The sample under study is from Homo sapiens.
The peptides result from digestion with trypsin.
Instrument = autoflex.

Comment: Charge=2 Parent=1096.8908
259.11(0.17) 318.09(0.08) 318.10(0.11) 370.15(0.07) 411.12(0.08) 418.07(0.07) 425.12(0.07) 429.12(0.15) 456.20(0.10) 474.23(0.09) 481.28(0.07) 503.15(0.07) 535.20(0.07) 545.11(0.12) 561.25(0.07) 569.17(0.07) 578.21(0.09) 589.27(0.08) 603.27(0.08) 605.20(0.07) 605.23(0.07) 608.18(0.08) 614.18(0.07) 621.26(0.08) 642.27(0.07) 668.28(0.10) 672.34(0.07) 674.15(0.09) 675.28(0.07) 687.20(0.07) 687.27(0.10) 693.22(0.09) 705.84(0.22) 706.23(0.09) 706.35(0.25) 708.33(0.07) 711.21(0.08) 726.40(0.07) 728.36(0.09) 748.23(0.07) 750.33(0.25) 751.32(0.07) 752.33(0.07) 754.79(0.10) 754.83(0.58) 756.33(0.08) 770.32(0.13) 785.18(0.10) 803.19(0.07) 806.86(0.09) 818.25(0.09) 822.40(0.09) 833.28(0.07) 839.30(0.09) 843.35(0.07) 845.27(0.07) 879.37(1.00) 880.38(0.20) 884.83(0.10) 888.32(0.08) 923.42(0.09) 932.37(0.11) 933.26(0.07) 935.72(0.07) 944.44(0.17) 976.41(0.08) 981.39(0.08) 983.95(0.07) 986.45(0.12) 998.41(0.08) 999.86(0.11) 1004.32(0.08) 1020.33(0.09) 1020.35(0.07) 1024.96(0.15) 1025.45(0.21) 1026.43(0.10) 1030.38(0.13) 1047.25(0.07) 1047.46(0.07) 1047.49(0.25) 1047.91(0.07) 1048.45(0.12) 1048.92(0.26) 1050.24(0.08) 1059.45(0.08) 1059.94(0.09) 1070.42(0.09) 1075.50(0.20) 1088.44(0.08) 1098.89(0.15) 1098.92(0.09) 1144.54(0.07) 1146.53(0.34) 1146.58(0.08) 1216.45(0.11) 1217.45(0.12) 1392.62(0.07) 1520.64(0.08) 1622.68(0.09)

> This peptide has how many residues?
18 residues in total.

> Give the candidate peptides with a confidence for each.
FEEESKEPVADEEEEDS[Phospho]D (firm, 99%)

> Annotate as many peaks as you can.
318.10	y(3)-H3PO4
535.20	b(4)
545.11	y(4)
674.15	y(5)
750.33	b(6)
751.32	b(13)-H2O^2
785.18	y(6)-H2O
803.19	y(6)
879.37	b(7)
976.41	b(8)
981.39	b(17)-H3PO4^2
1020.33	y(9)-H3PO4
1030.38	b(17)^2
1047.25	y(8)
1047.49	a(9)
1047.91	precursor-H3PO4^2
1075.50	b(9)
1146.53	b(10)
1216.45	y(11)-H3PO4
1217.45	y(11)-H3PO4+i

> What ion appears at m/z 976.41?
m/z 976.41 is labelled b(8), which refers to the first 8 residues (FEEESKEP), charge 1+.

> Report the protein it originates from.
Methylosome subunit pICln (CLNS1A, P54105), residues 86 to 103.

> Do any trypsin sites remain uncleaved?
The chain stayed uncut after K6, which makes 1.